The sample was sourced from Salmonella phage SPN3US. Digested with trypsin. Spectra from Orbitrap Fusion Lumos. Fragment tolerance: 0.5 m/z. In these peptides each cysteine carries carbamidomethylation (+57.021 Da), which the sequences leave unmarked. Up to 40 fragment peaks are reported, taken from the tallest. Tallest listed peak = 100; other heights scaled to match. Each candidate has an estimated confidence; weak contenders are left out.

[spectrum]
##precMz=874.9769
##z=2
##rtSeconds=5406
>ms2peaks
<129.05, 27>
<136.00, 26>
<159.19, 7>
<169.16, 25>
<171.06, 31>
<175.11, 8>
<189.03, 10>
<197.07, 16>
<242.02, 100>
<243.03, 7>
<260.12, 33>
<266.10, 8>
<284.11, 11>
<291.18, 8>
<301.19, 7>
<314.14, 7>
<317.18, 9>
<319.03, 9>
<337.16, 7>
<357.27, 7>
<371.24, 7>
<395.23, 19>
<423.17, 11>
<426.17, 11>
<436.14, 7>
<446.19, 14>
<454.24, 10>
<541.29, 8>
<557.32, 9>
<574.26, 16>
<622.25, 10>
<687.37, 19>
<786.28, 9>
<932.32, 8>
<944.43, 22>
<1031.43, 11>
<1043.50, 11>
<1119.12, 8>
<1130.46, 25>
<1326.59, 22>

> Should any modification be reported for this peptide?
No modifications to list.

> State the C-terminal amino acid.
K, lysine.

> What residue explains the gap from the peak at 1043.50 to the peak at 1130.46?
The match is serine (S): gap 86.96, residue mass 87.03.

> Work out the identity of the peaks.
{"y3 +LGK": 317.18, "y4 +E": 446.19, "y5 +Q": 574.26, "y6 +I": 687.37, "y7 +V": 786.28, "y9 +AS": 944.43, "y10 +V": 1043.50, "y11 +S": 1130.46, "y13 +PV": 1326.59, "b2 +ST": 189.03, "b3 +A": 260.12, "b4 +Y": 423.17, "y1-H2O": 129.05, "b2-H2O": 171.06, "b3-H2O": 242.02, "a4": 395.23, "imm Y": 136.00}

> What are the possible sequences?
* STAYPVSVASVIQELGK - 99%